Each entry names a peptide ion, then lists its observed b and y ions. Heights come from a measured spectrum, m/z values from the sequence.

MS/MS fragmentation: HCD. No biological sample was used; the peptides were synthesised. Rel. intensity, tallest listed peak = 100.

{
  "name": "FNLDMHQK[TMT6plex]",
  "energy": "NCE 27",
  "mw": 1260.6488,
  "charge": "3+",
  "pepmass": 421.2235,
  "mz_array": [557.7975, 500.7760, 386.7205, 321.2003, 444.2340, 504.3343, 376.2757, 262.1186, 641.3932, 887.4606, 252.6708, 772.4337],
  "intensity_array": [100, 89, 55, 53, 50, 48, 46, 31, 13, 4, 3, 3],
  "assignment": ["y7++", "y6++", "y4++", "y3++", "y5++", "y2", "y1", "b2", "y3", "y5", "y2++", "y4"]
}

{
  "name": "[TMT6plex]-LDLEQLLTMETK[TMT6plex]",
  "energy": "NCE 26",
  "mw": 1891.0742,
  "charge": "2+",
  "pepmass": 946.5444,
  "mz_array": [458.2812, 838.4542, 1054.6345, 941.5505, 477.3234, 951.5382, 700.4079, 1434.8075, 376.2757, 828.4664, 606.3660, 1192.6809, 343.2543, 737.4065, 571.3653, 1415.7654, 1064.6223, 1155.6823, 1549.8345, 1516.8130, 1286.7228],
  "intensity_array": [100, 74, 60, 56, 52, 50, 49, 49, 34, 34, 32, 32, 31, 31, 26, 26, 25, 24, 18, 10, 9],
  "assignment": ["b2", "y5", "b7", "b6", "y2", "y6", "b4", "y10", "y1", "b5", "y3", "y8", "b1", "y4", "b3", "b10", "y7", "b8", "y11", "b11", "b9"]
}

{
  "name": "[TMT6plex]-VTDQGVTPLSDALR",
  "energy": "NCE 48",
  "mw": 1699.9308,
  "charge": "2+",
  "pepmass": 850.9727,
  "mz_array": [175.1190, 359.2401, 545.3132, 329.2386, 730.3933, 673.3718, 430.2863, 829.4617, 288.2030, 771.4359, 674.3832, 930.5094, 1156.6321, 474.2671, 561.2991, 1028.5735],
  "intensity_array": [100, 82, 64, 46, 44, 20, 16, 16, 9, 9, 8, 6, 6, 5, 3, 3],
  "assignment": ["y1", "y3", "b3", "b1", "b5", "b4", "b2", "b6", "y2", "y7", "y6", "b7", "y11", "y4", "y5", "y10"]
}

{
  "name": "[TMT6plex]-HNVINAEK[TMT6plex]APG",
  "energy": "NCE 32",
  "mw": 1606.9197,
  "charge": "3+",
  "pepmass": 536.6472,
  "mz_array": [580.3405, 290.6739, 718.4247, 173.0921, 682.9062, 915.5097, 481.2720, 693.4245, 404.2374, 241.1397, 601.3871, 801.4668, 347.2159, 730.4297, 439.7559, 367.2291, 244.1292, 807.4675, 1028.5938, 504.2772],
  "intensity_array": [100, 82, 80, 77, 73, 62, 42, 40, 38, 37, 33, 26, 23, 20, 19, 18, 15, 10, 8, 7],
  "assignment": ["b3", "b3++", "b9++", "y2", "b8++", "y7", "b2", "b4", "b5++", "b2++", "y4", "y6", "b4++", "y5", "b6++", "b1", "y3", "b5", "y8", "b7++"]
}

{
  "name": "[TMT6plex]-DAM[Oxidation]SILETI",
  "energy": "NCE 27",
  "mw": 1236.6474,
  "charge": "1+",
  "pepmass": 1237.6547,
  "mz_array": [1005.5124, 763.3857, 876.4698, 1106.5601, 650.3017, 563.2697, 345.1971, 416.2343, 893.4648],
  "intensity_array": [100, 81, 71, 52, 22, 21, 18, 14, 3],
  "assignment": ["b7", "b5", "b6", "b8", "b4", "b3", "b1", "b2", "y8"]
}

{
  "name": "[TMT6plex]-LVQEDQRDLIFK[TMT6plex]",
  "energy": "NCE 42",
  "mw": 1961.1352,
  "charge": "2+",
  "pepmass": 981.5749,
  "mz_array": [343.2543, 442.3227, 814.4508, 376.2757, 523.3442, 574.8531, 570.3813, 1148.6989, 749.5123, 636.4282, 699.4238, 1213.6375, 607.3223, 864.5392, 942.5094, 1098.6105, 1263.7258, 1619.8954, 1020.6403, 1520.8270, 510.8238, 632.3666, 663.8644, 720.4064, 810.4514, 1326.7214],
  "intensity_array": [100, 53, 50, 48, 48, 33, 30, 28, 23, 19, 18, 16, 13, 12, 9, 5, 5, 4, 3, 3, 2, 2, 2, 2, 2, 2],
  "assignment": ["b1", "b2", "b5", "y1", "y2", "y7++", "b3", "y7", "y4", "y3", "b4", "b8", "b8++", "y5", "b6", "b7", "y8", "y11", "y6", "y10", "y6++", "y8++", "b9++", "b10++", "y11++", "b9"]
}

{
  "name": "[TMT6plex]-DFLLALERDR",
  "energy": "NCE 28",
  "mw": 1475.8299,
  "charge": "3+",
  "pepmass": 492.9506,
  "mz_array": [493.2931, 175.1190, 223.6271, 651.8664],
  "intensity_array": [100, 3, 2, 1],
  "assignment": ["y8++", "y1", "y3++", "b9++"]
}

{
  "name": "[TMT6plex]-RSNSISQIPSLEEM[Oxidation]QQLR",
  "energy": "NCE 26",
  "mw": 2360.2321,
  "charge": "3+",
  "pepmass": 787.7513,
  "mz_array": [558.3221, 501.7801, 623.8085, 1246.6096, 544.3202, 1115.6371, 1002.5530, 771.4279, 650.3646, 706.9066, 175.1190, 835.9492, 949.4407, 606.8485, 680.3505, 691.3556, 820.3982, 1149.5569, 288.2030, 437.7508, 1062.5248, 394.2348, 416.2616, 909.4669],
  "intensity_array": [100, 49, 38, 24, 23, 12, 7, 6, 5, 5, 4, 4, 4, 3, 3, 3, 3, 3, 2, 2, 2, 1, 1, 1],
  "assignment": ["b8++", "b7++", "y10++", "y10", "y4", "b8", "b7", "b12++", "b10++", "b11++", "y1", "b13++", "y7", "b9++", "y11++", "y5", "y6", "y9", "y2", "b6++", "y8", "b5++", "y3", "b14++"]
}